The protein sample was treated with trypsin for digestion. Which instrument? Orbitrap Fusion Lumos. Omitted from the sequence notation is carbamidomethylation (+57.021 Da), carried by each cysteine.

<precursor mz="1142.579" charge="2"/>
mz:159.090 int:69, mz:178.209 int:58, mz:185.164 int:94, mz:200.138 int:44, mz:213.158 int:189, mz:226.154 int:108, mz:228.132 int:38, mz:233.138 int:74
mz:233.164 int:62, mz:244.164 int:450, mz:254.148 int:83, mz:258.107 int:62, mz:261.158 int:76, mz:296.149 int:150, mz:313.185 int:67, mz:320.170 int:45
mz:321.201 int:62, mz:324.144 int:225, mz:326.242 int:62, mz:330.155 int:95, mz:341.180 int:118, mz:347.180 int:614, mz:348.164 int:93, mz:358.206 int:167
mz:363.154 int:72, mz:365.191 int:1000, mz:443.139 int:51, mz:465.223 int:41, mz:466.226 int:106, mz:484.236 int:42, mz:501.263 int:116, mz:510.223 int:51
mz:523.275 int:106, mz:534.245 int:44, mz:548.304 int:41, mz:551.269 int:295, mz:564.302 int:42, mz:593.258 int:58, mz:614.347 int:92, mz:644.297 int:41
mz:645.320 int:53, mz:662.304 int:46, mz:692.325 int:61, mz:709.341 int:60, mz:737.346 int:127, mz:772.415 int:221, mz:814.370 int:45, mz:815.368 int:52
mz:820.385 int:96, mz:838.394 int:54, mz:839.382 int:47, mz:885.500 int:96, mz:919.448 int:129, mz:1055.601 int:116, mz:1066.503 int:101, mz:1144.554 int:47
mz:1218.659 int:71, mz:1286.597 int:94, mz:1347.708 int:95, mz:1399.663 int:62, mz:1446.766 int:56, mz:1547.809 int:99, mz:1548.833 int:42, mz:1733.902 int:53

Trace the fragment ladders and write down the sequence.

Precursor (2+) at m/z 1142.579: neutral mass 2283.143 Da.

y ions read from the C-terminal end; the starting point is water plus a proton (19.018):
y2 244.164: +225.146 = possibly K + P
y3 358.206: +114.042 = N
y4 501.263: +143.057 = E(+14.02)
y5 614.347: +113.084 = L/I
y7 772.415: +158.068 = possibly A + S, or G + T
y8 885.500: +113.085 = L/I
y10 1055.601: +170.101 = possibly A + V, or G + L/I
y11 1218.659: +163.058 = Y
y12 1347.708: +129.049 = E
y13 1446.766: +99.058 = V
y14 1547.809: +101.043 = T
y15 1733.902: +186.093 = W
Whole peptide (MH+) minus the last y ion: 550.25 = an unassigned stretch

The b series is read from the N-terminus and starts from a proton (1.007):
b2 228.132: +227.125 = possibly A + R, or L/I + N, or Q + V
b3 365.191: +137.059 = H
b4 551.269: +186.078 = W
b5 737.346: +186.077 = W
b6 838.394: +101.048 = T
b8 1066.503: +228.109 = possibly D + L/I, or E + V, or M + P
b10 1286.597: +220.094 = possibly G + Y
b11 1399.663: +113.066 = L/I

Between the cleavages of b 1286.597 and y 1055.601, by the precursor mass: 57.04 = G

That gives [227.125 Da]HWWTVEYGLL[158.068 Da]LE[+14.0157]N[225.146 Da]; these steps do not settle the rest. L = Leu or Ile.

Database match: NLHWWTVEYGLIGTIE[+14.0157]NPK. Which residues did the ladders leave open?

227.125: NL, 227.127 by calculation
158.068: GT, 158.069 by calculation
225.146: PK, 225.148 by calculation
Peptide mass: 2283.169 Da (calculated).

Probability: 90%
Labelled peaks: 244.164 (y2) | 358.206 (y3) | 501.263 (y4) | 614.347 (y5) | 772.415 (y7) | 885.500 (y8) | 1055.601 (y10) | 1218.659 (y11) | 1347.708 (y12) | 1446.766 (y13) | 1547.809 (y14) | 1733.902 (y15) | 228.132 (b2) | 365.191 (b3) | 551.269 (b4) | 737.346 (b5) | 838.394 (b6) | 1066.503 (b8) | 1286.597 (b10) | 1399.663 (b11) | 226.154 (y2-H2O) | 341.180 (y3-NH3) | 484.236 (y4-NH3) | 347.180 (b3-H2O) | 348.164 (b3-NH3) | 534.245 (b4-NH3) | 820.385 (b6-H2O) | 919.448 (b7-H2O) | 200.138 (a2) | 523.275 (a4) | 258.107 (internal E[+14.0157]N) | 296.149 (internal HW-CO) | 324.144 (internal HW) | 510.223 (internal HWW) | 159.090 (imm(W))